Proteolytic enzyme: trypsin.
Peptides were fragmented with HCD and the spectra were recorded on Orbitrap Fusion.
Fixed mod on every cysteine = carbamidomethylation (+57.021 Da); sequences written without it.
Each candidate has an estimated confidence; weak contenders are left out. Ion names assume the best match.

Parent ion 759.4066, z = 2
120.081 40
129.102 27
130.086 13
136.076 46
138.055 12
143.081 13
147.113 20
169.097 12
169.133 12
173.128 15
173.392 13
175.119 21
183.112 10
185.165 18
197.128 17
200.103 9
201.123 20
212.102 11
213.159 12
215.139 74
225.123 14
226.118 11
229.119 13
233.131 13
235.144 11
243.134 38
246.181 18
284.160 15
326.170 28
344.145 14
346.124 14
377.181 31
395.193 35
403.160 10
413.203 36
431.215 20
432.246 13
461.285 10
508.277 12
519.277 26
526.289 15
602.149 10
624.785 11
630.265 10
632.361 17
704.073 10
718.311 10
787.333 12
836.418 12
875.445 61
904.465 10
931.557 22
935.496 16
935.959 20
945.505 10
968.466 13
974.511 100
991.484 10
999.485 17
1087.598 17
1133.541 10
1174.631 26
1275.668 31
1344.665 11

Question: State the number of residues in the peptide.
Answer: The peptide is 15 residues long.

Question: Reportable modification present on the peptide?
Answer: No reportable modification.

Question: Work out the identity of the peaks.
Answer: 147.113 y1, 246.181 y2, 432.246 y4, 519.277 y5, 632.361 y6, 875.445 y9, 974.511 y10, 1087.598 y11, 1174.631 y12, 1275.668 y13, 243.134 b2, 431.215 b4, 129.102 y1-H2O, 130.086 y1-NH3, 225.123 b2-H2O, 326.170 b3-H2O, 413.203 b4-H2O, 526.289 b5-H2O, 215.139 a2, 173.128 SI-CO internal, 183.112 SI-H2O internal, 185.165 IV-CO internal, 201.123 SI internal, 213.159 IV internal, 229.119 EV internal

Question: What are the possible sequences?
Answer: EITSIVDGAISGEVK (prob. 99%)

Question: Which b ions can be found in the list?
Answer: b2 and b4.

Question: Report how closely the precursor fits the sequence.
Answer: theoretical_mz=759.4065; error=+0.1 ppm.